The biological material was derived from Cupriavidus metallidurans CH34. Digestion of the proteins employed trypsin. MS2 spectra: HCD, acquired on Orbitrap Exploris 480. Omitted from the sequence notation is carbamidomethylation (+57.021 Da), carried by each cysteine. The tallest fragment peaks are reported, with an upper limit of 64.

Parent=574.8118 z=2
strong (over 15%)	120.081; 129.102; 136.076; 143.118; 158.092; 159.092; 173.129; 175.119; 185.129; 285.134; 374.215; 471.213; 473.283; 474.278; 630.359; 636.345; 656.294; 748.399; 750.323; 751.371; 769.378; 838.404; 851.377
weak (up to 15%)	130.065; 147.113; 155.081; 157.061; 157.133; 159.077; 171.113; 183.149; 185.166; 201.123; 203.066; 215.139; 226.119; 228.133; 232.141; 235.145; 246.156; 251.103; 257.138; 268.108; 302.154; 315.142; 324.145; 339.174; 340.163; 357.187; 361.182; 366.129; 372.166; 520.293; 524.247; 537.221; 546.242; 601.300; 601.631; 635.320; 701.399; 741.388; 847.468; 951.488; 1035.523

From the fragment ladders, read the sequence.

Since the precursor at m/z 574.8118 has charge 2+, its neutral mass is 1147.609 Da.

Stepping through the y ions from the C-terminus, beginning from water plus a proton (19.018):
y1 175.119: +156.101 = R
y? 520.293: +345.174 = an open gap
y? 635.320: +115.027 = D
y? 748.399: +113.079 = L/I
y? 847.468: +99.069 = V
y? 1035.523: +188.055 = a gap (could be G + M, in either order)
From the end of the y ladder to the whole peptide (MH+): 113.09 = L/I

b ions read from the N-terminal end; the starting point is a proton (1.007):
b2 171.113: +170.106 = a gap (could be A + V, or G + L/I, in either order)
b3 302.154: +131.041 = M

The complement of y 1035.523 lies 57.01 from b 171.113: G

So far the sequence reads LGMVLD[345.174 Da]R, with masses in place of the unread parts. Each L may be isoleucine.

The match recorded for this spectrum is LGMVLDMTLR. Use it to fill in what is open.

345.174 = MTL (calculated 345.172)
Calculated mass 1147.609 Da; observed 1147.609 Da.

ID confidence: confident, 99%
Peak annotations: a2 (143.118), y1-NH3 (158.092), b2 (171.113), y1 (175.119), b3 (302.154), y4 (520.293), y5 (635.320), y6 (748.399), y7 (847.468), y9 (1035.523)
Probably co-isolated: FHWQGLLSDYVQAR, 3+, precursor 573.96. Ions: y2 (246.156), b2 (285.134), y3 (374.215), b3 (471.213), y4 (473.283), y5 (636.345), b5 (656.294), y6 (751.371), b6 (769.378), y7 (838.404), y8 (951.488)